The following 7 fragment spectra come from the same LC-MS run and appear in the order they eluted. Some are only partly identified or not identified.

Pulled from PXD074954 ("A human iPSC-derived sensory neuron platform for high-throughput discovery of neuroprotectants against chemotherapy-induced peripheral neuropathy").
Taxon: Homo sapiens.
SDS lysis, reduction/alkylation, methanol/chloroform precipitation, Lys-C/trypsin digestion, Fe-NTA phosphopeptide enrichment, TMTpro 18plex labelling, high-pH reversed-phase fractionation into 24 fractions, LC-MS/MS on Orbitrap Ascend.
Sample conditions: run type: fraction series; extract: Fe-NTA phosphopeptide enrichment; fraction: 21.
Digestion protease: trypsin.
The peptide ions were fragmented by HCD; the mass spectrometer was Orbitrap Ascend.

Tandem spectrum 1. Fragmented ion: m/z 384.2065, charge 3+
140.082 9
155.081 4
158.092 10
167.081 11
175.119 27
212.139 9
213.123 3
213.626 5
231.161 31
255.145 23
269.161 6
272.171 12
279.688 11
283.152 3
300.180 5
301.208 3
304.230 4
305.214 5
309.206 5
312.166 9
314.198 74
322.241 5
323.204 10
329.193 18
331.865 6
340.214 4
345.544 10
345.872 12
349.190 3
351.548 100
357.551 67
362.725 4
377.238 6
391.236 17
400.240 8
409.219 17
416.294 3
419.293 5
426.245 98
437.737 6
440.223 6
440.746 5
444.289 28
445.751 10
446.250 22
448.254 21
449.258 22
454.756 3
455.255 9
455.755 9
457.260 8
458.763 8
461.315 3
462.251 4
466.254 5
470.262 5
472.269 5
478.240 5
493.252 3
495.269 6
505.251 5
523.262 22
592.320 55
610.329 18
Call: [TMTpro]-RPS[Phospho]PGPR
How sure: 99%
Calculated mass: 1149.5980 Da; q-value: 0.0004; From protein: Katanin p60 ATPase-containing subunit A1 (KATNA1, O75449)
Fragment annotation: y1 (175.119); y2 (272.171); y3 (329.193); y4 (426.245); y4^2 (213.626); b1 (461.315); b1^2 (231.161); b2^2 (279.688); b5^2 (440.223); y1-NH3 (158.092); y2-NH3 (255.145); y3-NH3 (312.166); y4-NH3 (409.219); y5-H3PO4 (495.269); y6-H3PO4 (592.320); b3-H3PO4^2 (314.198); b4-H3PO4^2 (362.725); b5-H3PO4^2 (391.236); p-H3PO4^3 (351.548); internal-PG (155.081); intact tag (305.214)

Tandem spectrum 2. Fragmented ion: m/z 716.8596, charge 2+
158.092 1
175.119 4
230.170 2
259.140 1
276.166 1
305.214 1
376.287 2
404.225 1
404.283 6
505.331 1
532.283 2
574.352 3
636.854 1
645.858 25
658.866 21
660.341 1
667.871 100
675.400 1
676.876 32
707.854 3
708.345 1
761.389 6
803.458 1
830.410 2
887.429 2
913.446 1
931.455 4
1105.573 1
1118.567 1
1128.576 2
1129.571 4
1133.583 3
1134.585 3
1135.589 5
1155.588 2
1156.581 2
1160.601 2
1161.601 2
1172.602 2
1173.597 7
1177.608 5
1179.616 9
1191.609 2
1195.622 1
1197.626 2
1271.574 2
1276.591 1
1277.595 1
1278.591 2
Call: [TMTpro]-VTS[Phospho]TQQQTR
How sure: 98%
Calculated mass: 1431.7044 Da; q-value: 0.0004; From protein: Paxillin (PXN, P49023)
Fragment annotation: y1 (175.119); y2 (276.166); y3 (404.225); y4 (532.283); y5 (660.341); y6 (761.389); b1 (404.283); b2 (505.331); y1-NH3 (158.092); y2-NH3 (259.140); y7-H3PO4 (830.410); y8-H3PO4 (931.455); b3-H3PO4 (574.352); b4-H3PO4 (675.400); b5-H3PO4 (803.458); a1 (376.287); p-H3PO4^2 (667.871); p-H2O^2 (707.854); p-NH3^2 (708.345); intact tag (305.214)

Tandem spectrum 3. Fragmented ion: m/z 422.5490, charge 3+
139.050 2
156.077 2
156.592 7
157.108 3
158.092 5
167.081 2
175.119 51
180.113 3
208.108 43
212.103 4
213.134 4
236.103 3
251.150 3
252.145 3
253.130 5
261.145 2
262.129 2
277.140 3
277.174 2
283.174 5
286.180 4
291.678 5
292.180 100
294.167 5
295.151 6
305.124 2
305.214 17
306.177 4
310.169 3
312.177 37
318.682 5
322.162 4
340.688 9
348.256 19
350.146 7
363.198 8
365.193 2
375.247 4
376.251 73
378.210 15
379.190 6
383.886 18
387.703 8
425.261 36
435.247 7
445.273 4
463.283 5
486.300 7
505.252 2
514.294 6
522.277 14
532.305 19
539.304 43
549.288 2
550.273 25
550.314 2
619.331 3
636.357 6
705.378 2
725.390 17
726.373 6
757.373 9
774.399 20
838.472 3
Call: [TMTpro]-ASS[Phospho]PNLHR
How sure: 98%
Calculated mass: 1264.6250 Da; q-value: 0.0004; From protein: Serine/threonine-protein kinase Nek3 (NEK3, P51956)
Fragment annotation: y1 (175.119); y2 (312.177); y2^2 (156.592); y3 (425.261); y3^2 (213.134); y4 (539.304); y5 (636.357); y5^2 (318.682); b1 (376.251); b2 (463.283); y1-H2O (157.108); y1-NH3 (158.092); y2-H2O (294.167); y2-NH3 (295.151); y4-NH3 (522.277); y5-NH3 (619.331); y5-NH3^2 (310.169); y6-H3PO4 (705.378); b2-H2O (445.273); b3-H3PO4 (532.305); a1 (348.256); internal-PN (212.103); internal-LH (251.150); internal-NLH (365.193); intact tag (305.214)

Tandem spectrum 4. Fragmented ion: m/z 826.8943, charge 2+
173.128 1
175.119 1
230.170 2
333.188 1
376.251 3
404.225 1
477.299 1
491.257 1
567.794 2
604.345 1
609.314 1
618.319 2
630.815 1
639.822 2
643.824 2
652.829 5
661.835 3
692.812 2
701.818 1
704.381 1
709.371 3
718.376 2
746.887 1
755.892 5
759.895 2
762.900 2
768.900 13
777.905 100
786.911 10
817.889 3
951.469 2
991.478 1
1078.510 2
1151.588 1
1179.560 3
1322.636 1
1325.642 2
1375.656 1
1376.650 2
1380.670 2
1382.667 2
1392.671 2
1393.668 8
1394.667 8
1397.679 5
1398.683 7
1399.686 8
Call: [TMTpro]-ATSSS[Phospho]SGSLSATGR
How sure: 25%
Next best: [TMTpro]-ATSSSS[Phospho]GSLSATGR (confidence 25%); [TMTpro]-ATSS[Phospho]SSGSLSATGR (confidence 20%); [TMTpro]-ATSSSSGS[Phospho]LSATGR (confidence 15%)
The peaks do not settle the modification site.
From protein: Lamin-B2 (LMNB2, Q03252)
Fragment annotation, taking the likeliest candidate: y1 (175.119); y3 (333.188); y4 (404.225); y5 (491.257); y6 (604.345); b1 (376.251); b2 (477.299); y11-H3PO4 (991.478); y12-H3PO4 (1078.510); y13-H3PO4 (1179.560); b8-H3PO4 (951.469); b10-H3PO4 (1151.588); p-H3PO4^2 (777.905); p-H2O^2 (817.889)

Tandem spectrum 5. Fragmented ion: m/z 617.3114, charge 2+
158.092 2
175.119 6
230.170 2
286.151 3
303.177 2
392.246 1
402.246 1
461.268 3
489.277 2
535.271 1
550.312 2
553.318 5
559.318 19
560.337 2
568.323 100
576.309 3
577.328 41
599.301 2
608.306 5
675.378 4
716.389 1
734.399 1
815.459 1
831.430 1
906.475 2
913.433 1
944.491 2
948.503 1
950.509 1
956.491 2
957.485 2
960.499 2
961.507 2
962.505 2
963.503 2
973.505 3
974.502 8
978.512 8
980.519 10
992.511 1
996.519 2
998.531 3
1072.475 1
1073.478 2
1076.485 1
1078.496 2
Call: [TMTpro]-SS[Phospho]VSSVGAR
How sure: 95%
Calculated mass: 1232.6087 Da
Fragment annotation: y1 (175.119); y3 (303.177); y4 (402.246); y5 (489.277); y6 (576.309); y7 (675.378); b1 (392.246); y1-NH3 (158.092); y3-NH3 (286.151); b2-H3PO4 (461.268); b3-H3PO4 (560.337); b5-H3PO4 (734.399); b6-H2O (913.433); p-H3PO4^2 (568.323); p-H2O^2 (608.306)

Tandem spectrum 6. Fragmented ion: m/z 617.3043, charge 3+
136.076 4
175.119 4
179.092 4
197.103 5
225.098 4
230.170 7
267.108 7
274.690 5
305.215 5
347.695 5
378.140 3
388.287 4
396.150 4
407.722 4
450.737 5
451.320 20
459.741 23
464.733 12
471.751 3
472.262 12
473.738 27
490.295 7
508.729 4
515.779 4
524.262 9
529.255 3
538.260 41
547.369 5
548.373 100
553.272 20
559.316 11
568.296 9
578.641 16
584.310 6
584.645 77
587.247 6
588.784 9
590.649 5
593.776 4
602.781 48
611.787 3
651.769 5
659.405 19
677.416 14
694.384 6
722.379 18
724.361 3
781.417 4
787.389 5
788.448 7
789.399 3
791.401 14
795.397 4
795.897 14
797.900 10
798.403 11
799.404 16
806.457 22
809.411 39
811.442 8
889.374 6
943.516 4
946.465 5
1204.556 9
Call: [TMTpro]-GQS[Phospho]YSHEEPK[TMTpro]
How sure: 99%
Calculated mass: 1848.8904 Da; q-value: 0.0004; From protein: Probable ribonuclease ZC3H12C (ZC3H12C, Q9C0D7)
Fragment annotation: y1 (451.320); y2 (548.373); y2^2 (274.690); y3 (677.416); y4 (806.457); y5 (943.516); y5^2 (472.262); y6^2 (515.779); b2 (490.295); b7^2 (587.247); b8^2 (651.769); y3-H2O (659.405); y4-H2O (788.448); b3-H3PO4 (559.316); b4-H3PO4 (722.379); b5-H3PO4 (809.411); b5-H2O (889.374); b6-H3PO4 (946.465); b6-H3PO4^2 (473.738); b7-H3PO4^2 (538.260); b8-H3PO4 (1204.556); b8-H3PO4^2 (602.781); p-H3PO4^3 (584.645); internal-SH-CO (197.103); internal-SH (225.098); internal-HE (267.108); internal-HEE-H2O (378.140); internal-HEE (396.150); imm. Y (136.076); intact tag (305.215)

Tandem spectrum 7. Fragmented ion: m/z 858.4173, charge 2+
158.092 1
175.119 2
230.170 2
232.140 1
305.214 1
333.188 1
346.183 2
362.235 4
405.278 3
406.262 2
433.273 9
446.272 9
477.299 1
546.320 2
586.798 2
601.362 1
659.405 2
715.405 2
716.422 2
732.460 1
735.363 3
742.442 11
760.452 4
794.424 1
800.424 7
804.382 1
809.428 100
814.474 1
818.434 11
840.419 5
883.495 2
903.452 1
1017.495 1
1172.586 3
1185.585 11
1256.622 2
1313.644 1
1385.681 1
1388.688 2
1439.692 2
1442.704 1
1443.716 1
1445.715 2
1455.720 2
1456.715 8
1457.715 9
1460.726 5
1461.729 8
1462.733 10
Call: [TMTpro]-GAPANVS[Phospho]SSDLTGR
How sure: 95%
Calculated mass: 1714.8212 Da; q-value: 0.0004; From protein: Casein kinase I isoform epsilon (CSNK1E, P49674)
Fragment annotation: y1 (175.119); y2 (232.140); y3 (333.188); y4 (446.272); y7 (735.363); b1 (362.235); b2 (433.273); b4 (601.362); b5 (715.405); b6 (814.474); y1-NH3 (158.092); y8-H3PO4 (804.382); y9-H3PO4 (903.452); y10-H3PO4 (1017.495); y12-H3PO4 (1185.585); y13-H3PO4 (1256.622); b7-H3PO4 (883.495); b10-H3PO4 (1172.586); a2 (405.278); p-H3PO4^2 (809.428); intact tag (305.214)